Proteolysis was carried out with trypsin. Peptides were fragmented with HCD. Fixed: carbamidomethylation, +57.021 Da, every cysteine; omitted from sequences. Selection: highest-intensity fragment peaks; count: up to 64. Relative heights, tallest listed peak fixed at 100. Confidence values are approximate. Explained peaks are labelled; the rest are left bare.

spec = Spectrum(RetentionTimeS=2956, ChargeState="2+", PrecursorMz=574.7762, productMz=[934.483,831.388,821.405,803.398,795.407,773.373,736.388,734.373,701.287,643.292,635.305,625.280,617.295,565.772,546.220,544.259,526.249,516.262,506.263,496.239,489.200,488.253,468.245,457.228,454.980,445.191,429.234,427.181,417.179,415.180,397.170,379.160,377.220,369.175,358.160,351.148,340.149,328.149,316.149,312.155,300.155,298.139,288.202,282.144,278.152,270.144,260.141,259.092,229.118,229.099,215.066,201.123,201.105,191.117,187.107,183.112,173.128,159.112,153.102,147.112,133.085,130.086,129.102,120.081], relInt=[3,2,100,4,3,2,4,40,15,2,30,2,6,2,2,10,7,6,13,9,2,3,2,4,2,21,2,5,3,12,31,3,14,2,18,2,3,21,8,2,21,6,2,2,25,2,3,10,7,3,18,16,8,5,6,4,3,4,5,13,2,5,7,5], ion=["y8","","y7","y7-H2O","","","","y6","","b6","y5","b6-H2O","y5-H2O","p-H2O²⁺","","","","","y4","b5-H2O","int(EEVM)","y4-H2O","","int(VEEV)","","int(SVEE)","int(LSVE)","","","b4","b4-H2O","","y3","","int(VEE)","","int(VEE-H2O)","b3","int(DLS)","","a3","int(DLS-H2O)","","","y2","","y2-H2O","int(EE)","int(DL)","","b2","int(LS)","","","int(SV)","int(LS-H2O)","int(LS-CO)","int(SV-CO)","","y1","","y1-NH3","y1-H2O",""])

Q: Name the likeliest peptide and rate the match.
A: (+42.01)-GDLSVEEVMK
Reliability: 99%

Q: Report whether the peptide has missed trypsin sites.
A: None were missed.

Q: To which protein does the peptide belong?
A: Uncharacterized protein KIAA1143 (KIAA1143, Q96AT1), residues 65 to 74.

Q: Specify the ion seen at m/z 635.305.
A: What appears at m/z 635.305 is y5, namely the last 5 residues (EEVMK), charge 1+.

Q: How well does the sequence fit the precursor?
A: Since the calculated m/z is 574.7788, the error works out to -4.6 ppm.